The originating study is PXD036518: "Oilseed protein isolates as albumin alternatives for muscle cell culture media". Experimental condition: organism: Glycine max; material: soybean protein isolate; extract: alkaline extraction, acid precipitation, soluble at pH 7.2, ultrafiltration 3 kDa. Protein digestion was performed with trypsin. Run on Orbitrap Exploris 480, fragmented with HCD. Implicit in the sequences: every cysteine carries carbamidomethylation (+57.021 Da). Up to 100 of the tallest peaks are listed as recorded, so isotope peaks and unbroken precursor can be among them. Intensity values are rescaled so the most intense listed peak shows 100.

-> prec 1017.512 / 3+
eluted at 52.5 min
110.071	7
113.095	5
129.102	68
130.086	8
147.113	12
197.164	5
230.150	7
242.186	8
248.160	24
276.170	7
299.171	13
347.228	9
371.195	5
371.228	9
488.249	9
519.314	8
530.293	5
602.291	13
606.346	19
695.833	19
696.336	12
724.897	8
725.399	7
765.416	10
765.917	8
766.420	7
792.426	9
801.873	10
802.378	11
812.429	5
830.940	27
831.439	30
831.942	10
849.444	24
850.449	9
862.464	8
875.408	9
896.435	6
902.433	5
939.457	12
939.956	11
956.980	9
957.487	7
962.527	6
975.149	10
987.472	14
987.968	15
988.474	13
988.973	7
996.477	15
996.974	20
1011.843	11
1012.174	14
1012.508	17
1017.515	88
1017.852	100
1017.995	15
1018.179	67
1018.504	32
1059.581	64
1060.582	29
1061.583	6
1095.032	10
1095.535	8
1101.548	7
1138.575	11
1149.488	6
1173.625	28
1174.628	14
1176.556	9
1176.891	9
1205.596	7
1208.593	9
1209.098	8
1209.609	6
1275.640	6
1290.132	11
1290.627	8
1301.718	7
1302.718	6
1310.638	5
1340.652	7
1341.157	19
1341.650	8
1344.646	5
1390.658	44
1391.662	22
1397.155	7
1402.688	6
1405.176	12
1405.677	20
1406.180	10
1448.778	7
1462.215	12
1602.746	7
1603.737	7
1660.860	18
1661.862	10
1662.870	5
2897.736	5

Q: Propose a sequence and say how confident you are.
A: KLETYNIFEHDPDFKNPIGWSTAVTK
Match probability: 0.99
Other possibilities: none found

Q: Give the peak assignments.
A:
ion	m/z
H immonium	110.071
y1-H2O	129.102
y1-NH3	130.086
y1	147.113
y2-H2O	230.150
b2	242.186
y2	248.160
internal-FK	276.170
y3	347.228
b3	371.228
internal-PDFK	488.249
y5	519.314
y10++	530.293
internal-PDFKN	602.291
y6	606.346
b11++	695.833
b11++ M+1	696.336
y13++	724.897
y13++ M+1	725.399
y7	792.426
b13++	801.873
b13++ M+1	802.378
y15++	830.940
y8-H2O	831.439
y8	849.444
y8 M+1	850.449
b7	862.464
b14++	875.408
b15++	939.457
b15++ M+1	939.956
y17++	956.980
y17++ M+1	957.487
y9	962.527
b16-H2O++	987.472
b16-H2O++ M+1	987.968
b16-H2O++ M+2	988.474
b16-H2O++ M+3	988.973
b16++	996.477
b16++ M+1	996.974
parent-NH3+++	1011.843
parent-NH3+++ M+1	1012.174
parent-NH3+++ M+2	1012.508
parent+++	1017.515
parent+++ M+1	1017.852
parent+++ M+2	1018.179
y10	1059.581
y10 M+1	1060.582
y10 M+2	1061.583
y19++	1095.032
y19++ M+1	1095.535
b18++	1101.548
b9	1138.575
y11	1173.625
y11 M+1	1174.628
y21++	1208.593
y21++ M+1	1209.098
y21++ M+2	1209.609
b10	1275.640
y22++	1290.132
y22++ M+1	1290.627
y12	1301.718
y12 M+1	1302.718
y23++	1340.652
y23++ M+1	1341.157
y23++ M+2	1341.650
b11	1390.658
b11 M+1	1391.662
y24++	1405.176
y24++ M+1	1405.677
y24++ M+2	1406.180
y13	1448.778
b13	1602.746
b13 M+1	1603.737
y15	1660.860
y15 M+1	1661.862
y15 M+2	1662.870

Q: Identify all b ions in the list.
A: b2, b3, b7, b9, b10, b11, b13, b14, b15, b16 and b18.

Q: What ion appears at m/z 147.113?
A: The ion y1 accounts for m/z 147.113: the last residue (K), charge 1+.

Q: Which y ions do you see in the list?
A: y1, y2, y3, y5, y6, y7, y8, y9, y10, y11, y12, y13, y15, y17, y19, y21, y22, y23 and y24.